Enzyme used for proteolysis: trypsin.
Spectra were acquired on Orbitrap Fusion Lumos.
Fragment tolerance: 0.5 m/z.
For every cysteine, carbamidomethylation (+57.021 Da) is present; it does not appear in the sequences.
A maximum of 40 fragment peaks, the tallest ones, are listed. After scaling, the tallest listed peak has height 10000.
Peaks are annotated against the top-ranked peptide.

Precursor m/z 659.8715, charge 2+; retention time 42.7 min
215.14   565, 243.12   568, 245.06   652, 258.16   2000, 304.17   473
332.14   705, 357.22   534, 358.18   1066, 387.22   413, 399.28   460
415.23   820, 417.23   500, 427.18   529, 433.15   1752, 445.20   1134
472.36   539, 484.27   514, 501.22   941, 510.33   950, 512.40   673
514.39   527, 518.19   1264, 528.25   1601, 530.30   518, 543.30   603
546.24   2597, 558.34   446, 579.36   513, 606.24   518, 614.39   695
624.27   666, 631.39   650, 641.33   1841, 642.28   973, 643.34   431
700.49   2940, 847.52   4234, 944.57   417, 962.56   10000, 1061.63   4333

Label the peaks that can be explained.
[(258.16, "b3"), (357.22, "b4"), (415.23, "y7-18(2+)"), (472.36, "b5"), (514.39, "y4"), (700.49, "y6"), (847.52, "y7"), (944.57, "y8-18"), (962.56, "y8"), (1061.63, "y9")]

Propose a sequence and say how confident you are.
{"SGLVDFGELLLR": "almost certain, 99%"}

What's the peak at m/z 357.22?
The ion observed at m/z 357.22 is b4. It represents the first 4 residues (SGLV), charge 1+.

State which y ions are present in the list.
y4, y6, y7, y8 and y9.

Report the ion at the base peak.
For m/z 962.56, the assignment is y8: the last 8 residues (DFGELLLR), charge 1+.

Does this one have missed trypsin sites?
Zero missed sites.